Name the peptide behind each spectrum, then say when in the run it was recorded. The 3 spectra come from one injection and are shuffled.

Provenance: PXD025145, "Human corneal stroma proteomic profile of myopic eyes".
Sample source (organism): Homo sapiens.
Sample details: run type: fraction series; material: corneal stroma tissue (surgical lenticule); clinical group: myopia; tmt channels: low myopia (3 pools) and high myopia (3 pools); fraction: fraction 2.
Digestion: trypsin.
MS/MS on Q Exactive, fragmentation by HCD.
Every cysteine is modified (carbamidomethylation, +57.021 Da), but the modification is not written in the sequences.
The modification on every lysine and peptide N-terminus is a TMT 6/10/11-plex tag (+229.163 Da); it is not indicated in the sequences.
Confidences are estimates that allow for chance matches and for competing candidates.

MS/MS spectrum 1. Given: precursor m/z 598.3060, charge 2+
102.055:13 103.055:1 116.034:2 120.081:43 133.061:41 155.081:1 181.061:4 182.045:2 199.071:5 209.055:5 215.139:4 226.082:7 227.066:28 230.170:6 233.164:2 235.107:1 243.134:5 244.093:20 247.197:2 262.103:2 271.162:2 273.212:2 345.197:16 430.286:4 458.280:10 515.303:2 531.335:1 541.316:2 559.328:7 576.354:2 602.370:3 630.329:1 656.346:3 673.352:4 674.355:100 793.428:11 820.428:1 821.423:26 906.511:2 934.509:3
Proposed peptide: DLTDFLEN, probability 0.99
Peak annotations:
| m/z | ion |
|---|---|
| 102.055 | E immonium |
| 116.034 | y1-NH3+ |
| 120.081 | F immonium |
| 133.061 | y1+ |
| 215.139 | internal-LT |
| 230.170 | cleaved tag |
| 243.134 | internal-LE |
| 244.093 | y2-H2O+ |
| 262.103 | y2+ |
| 345.197 | b1+ |
| 430.286 | a2+ |
| 458.280 | b2+ |
| 531.335 | a3+ |
| 541.316 | b3-H2O+ |
| 559.328 | b3+ |
| 656.346 | b4-H2O+ |
| 674.355 | b4+ |
| 793.428 | a5+ |
| 821.423 | b5+ |
| 906.511 | a6+ |
| 934.509 | b6+ |
Retention time: 79.8 min

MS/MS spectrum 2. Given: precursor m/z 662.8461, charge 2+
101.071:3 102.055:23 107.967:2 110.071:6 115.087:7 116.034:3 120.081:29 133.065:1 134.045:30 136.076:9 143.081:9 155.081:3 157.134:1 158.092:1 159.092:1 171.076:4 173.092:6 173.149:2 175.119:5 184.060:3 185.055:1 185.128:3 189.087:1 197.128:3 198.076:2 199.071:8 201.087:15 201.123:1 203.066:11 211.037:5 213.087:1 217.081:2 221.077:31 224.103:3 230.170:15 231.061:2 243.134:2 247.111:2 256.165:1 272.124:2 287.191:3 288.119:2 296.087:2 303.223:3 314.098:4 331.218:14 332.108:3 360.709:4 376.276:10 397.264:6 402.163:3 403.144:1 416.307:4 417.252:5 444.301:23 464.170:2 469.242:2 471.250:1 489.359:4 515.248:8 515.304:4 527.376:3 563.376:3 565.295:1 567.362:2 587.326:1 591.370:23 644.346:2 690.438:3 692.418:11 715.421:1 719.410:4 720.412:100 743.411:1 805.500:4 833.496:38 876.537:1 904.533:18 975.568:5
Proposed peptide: TLFELAAESD, probability 0.99
Peak annotations:
| m/z | ion |
|---|---|
| 102.055 | E immonium |
| 115.087 | internal-AA-CO |
| 116.034 | y1-H2O+ |
| 120.081 | F immonium |
| 134.045 | y1+ |
| 143.081 | internal-AA |
| 157.134 | internal-LA-CO |
| 173.092 | internal-AE-CO |
| 185.128 | internal-LA |
| 189.087 | internal-ES-CO |
| 199.071 | internal-ES-H2O |
| 201.087 | internal-AE |
| 203.066 | y2-H2O+ |
| 217.081 | internal-ES |
| 221.077 | y2+ |
| 230.170 | cleaved tag |
| 243.134 | internal-EL |
| 256.165 | internal-LAA |
| 272.124 | internal-AAE |
| 288.119 | internal-AES |
| 303.223 | a1+ |
| 331.218 | b1+ |
| 332.108 | y3-H2O+ |
| 403.144 | y4-H2O+ |
| 416.307 | a2+ |
| 444.301 | b2+ |
| 563.376 | a3+ |
| 591.370 | b3+ |
| 692.418 | a4+ |
| 720.412 | b4+ |
| 805.500 | a5+ |
| 833.496 | b5+ |
| 876.537 | a6+ |
| 904.533 | b6+ |
| 975.568 | b7+ |
Retention time: 80.6 min

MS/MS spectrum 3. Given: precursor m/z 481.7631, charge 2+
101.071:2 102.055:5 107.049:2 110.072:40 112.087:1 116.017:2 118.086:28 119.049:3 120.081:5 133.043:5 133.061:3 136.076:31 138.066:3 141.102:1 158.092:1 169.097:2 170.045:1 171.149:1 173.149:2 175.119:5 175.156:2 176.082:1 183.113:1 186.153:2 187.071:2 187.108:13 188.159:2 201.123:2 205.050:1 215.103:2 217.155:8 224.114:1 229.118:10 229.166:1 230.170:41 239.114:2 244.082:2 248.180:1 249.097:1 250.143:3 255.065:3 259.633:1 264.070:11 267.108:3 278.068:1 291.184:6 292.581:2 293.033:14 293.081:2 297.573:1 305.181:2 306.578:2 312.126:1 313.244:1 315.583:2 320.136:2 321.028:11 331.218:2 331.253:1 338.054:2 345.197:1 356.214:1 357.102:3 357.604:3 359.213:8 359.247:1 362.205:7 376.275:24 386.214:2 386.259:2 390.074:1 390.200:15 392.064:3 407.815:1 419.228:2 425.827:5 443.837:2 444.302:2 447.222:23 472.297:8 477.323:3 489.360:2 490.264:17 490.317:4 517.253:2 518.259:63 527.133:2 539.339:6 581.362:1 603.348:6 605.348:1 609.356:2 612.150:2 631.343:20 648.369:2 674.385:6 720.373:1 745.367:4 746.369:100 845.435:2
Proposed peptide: CGALDVV, probability 0.95
Peak annotations:
| m/z | ion |
|---|---|
| 118.086 | y1+ |
| 133.043 | C(cam) immonium |
| 187.108 | internal-DV-CO |
| 201.123 | internal-LD-CO |
| 215.103 | internal-DV |
| 217.155 | y2+ |
| 229.118 | internal-LD |
| 230.170 | cleaved tag |
| 362.205 | a1+ |
| 390.200 | b1+ |
| 419.228 | a2+ |
| 447.222 | b2+ |
| 490.264 | a3+ |
| 518.259 | b3+ |
| 603.348 | a4+ |
| 631.343 | b4+ |
| 746.369 | b5+ |
| 845.435 | b6+ |
Retention time: 55.9 min